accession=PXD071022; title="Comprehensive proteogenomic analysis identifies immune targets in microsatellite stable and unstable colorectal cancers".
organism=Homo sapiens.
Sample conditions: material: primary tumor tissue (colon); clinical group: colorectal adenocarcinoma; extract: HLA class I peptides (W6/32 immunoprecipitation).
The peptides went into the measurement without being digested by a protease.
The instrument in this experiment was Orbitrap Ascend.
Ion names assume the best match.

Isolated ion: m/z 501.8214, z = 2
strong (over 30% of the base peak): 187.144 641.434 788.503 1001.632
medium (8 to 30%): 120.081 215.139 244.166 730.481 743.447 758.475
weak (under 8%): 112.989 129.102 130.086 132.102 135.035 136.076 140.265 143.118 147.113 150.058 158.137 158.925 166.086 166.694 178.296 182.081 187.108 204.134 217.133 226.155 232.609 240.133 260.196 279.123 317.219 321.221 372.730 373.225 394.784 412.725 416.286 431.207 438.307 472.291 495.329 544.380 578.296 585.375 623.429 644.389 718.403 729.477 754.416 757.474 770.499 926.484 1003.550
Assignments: y7 at 788.503, a2 at 187.144, y6 at 641.434, F immonium at 120.081, b2 at 215.139, y1-H2O at 129.102, internal-PK at 226.155, y4 at 416.286, y1 at 147.113, y6 2+ at 321.221, y1-NH3 at 130.086, y3 at 317.219, internal-PKVL at 438.307, internal-PKVLG at 495.329, internal-FPKV at 472.291, y2 at 204.134, y5 at 544.380, y2-NH3 at 187.108, internal-FPK at 373.225
Top hit: TIFPKVLGK
Confidence in the match: firm
Next best: -
Error: +0.9 ppm; Explained intensity: 56%; Cleavages seen: 7 of 8; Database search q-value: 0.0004; Protein match: Polypeptide N-acetylgalactosaminyltransferase 5 (GALNT5, Q7Z7M9); Taxon: Homo sapiens; Measured neutral mass: 1001.628 Da; Order taken from the database: T1-I2